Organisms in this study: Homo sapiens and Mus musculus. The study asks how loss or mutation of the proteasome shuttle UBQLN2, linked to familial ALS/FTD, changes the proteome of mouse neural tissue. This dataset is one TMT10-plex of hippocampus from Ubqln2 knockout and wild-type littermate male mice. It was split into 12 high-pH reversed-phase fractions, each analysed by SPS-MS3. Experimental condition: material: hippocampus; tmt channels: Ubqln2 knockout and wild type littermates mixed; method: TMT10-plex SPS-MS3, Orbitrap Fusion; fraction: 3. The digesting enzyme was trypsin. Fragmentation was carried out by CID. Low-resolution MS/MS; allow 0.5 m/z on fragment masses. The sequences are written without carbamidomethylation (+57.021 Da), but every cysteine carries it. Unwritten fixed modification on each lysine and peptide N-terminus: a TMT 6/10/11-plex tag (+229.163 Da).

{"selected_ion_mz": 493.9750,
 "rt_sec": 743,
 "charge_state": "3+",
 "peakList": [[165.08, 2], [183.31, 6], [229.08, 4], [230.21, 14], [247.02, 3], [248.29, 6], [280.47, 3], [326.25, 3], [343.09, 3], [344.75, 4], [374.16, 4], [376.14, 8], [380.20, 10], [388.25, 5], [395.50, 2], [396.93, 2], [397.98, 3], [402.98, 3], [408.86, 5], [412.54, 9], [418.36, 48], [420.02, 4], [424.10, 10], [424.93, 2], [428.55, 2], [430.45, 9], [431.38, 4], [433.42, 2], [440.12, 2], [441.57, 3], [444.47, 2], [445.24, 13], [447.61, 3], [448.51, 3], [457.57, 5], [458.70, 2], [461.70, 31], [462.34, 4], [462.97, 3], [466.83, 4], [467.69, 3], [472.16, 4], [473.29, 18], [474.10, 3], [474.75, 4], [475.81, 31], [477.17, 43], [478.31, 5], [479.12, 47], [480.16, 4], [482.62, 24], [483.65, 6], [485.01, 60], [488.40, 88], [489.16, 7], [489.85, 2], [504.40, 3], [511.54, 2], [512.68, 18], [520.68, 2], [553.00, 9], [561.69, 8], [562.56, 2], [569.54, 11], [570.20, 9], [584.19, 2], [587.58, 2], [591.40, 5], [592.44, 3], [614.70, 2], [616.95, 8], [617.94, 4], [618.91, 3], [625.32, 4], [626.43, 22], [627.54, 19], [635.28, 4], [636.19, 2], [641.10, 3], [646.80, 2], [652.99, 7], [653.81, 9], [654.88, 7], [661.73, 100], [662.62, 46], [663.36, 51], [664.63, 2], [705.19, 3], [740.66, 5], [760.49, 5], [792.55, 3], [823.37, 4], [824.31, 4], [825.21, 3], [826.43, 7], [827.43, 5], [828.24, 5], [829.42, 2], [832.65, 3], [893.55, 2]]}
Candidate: KTSNSQK - fairly confident, 90%
Elemental formula: C55[13C]12H117N14[15N]3O19
Intensity explained: 4%
Precursor neutral mass: 1478.903 Da
Stretches of unproven order: S3-N4
Peak labels: 376.14 is y1, 445.24 is b4²⁺, 504.40 is y2, 553.00 is b6²⁺, 591.40 is y3, 792.55 is y5, 893.55 is y6